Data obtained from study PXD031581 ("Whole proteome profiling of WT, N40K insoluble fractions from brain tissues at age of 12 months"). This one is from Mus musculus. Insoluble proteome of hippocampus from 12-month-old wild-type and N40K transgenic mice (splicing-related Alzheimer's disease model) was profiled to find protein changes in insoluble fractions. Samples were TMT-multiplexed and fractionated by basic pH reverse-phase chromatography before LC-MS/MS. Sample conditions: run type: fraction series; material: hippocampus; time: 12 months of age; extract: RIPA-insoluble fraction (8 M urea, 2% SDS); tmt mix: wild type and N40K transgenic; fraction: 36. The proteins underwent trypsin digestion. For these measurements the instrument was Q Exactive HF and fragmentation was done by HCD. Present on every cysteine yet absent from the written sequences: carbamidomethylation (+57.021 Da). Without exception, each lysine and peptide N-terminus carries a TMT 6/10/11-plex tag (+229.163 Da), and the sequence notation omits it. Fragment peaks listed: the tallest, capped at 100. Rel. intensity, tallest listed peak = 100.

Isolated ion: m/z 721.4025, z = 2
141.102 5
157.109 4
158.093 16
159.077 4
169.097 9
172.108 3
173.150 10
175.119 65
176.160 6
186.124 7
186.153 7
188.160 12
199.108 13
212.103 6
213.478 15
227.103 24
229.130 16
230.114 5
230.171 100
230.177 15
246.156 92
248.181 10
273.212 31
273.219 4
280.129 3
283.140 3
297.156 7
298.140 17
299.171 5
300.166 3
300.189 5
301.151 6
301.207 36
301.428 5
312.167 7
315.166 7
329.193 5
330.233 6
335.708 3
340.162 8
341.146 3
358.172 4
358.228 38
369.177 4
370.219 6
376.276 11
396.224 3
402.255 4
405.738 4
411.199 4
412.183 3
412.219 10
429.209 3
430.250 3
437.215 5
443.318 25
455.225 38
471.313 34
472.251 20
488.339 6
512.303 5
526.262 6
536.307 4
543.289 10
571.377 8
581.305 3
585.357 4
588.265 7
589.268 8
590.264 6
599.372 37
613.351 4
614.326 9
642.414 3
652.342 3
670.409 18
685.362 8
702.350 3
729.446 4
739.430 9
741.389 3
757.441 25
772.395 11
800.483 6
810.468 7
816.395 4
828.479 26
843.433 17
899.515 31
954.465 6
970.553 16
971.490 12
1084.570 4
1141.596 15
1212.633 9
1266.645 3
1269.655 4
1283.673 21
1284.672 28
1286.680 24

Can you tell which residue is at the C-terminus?
Arginine, R.

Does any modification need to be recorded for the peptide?
No, none.

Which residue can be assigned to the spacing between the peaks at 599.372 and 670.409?
It works out to 71.037, which fits alanine (A) (residue mass 71.037).

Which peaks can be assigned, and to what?
175.119 -> y1, 246.156 -> y2, 472.251 -> y4, 543.289 -> y5, 614.326 -> y6, 685.362 -> y7, 772.395 -> y8, 843.433 -> y9, 971.490 -> y10, 1084.570 -> y11, 1141.596 -> y12, 301.207 -> b1, 358.228 -> b2, 471.313 -> b3, 599.372 -> b4, 670.409 -> b5, 757.441 -> b6, 828.479 -> b7, 899.515 -> b8, 970.553 -> b9, 157.109 -> y1-H2O, 158.093 -> y1-NH3, 229.130 -> y2-NH3, 358.172 -> y3-NH3, 455.225 -> y4-NH3, 526.262 -> y5-NH3, 954.465 -> y10-NH3, 739.430 -> b6-H2O, 810.468 -> b7-H2O, 273.212 -> a1, 330.233 -> a2, 443.318 -> a3, 571.377 -> a4, 642.414 -> a5, 729.446 -> a6, 800.483 -> a7, 141.102 -> int(AP-CO), 159.077 -> int(AS), 169.097 -> int(AP), 199.108 -> int(PE-CO), 212.103 -> int(ASA-H2O), 227.103 -> int(PE), 230.114 -> int(ASA), 280.129 -> int(APE-H2O), 298.140 -> int(APE), 299.171 -> int(GLQ), 301.151 -> int(ASAA), 369.177 -> int(AAPE), 230.171 -> tag ion

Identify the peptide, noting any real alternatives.
AGLQASAAAPEAR - 0.99

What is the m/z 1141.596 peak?
For m/z 1141.596, the assignment is y12: the last 12 residues (GLQASAAAPEAR), charge 1+.

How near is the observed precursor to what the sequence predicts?
The deviation from the calculated m/z of 721.4017 is +1.2 ppm.

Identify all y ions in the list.
y1, y2, y4, y5, y6, y7, y8, y9, y10, y11 and y12.